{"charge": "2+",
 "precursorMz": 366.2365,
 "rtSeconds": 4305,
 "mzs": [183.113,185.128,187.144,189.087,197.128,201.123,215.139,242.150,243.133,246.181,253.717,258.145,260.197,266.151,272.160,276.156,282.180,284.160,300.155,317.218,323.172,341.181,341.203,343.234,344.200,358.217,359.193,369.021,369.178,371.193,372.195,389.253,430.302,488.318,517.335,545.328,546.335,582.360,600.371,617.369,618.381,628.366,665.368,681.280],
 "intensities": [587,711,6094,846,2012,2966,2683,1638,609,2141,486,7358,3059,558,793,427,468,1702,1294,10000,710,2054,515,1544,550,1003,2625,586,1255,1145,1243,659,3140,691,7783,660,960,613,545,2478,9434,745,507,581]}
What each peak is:
* 183.113 = int SI-H2O
* 187.144 = a2
* 189.087 = int TS
* 197.128 = b2-H2O
* 201.123 = int SI
* 215.139 = b2
* 258.145 = int SIG
* 260.197 = y2
* 284.160 = b3-H2O
* 317.218 = y3
* 359.193 = int TSIG
* 430.302 = y4
* 517.335 = y5
* 600.371 = y6-H2O
* 618.381 = y6
Putative IDs: {"LTSIGLK": 0.99}
Modifications: none
Elemental formula: C33H62N8O10
Precursor mass error: -0.6 ppm
Share of listed intensity explained: 69%
Backbone bonds with an ion: 5 of 6
Protein match: DUF1207 domain-containing protein (CT1801, Q8KBI6)
Protein positions: 251-257
Measured neutral mass: 730.458 Da

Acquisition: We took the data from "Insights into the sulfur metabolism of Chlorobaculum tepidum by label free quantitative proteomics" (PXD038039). Sample source (organism): Chlorobaculum tepidum TLS. Recorded for this sample: material: whole cell lysate; time: 40 hours post incubation. Protease used: trypsin. Fragmented by HCD.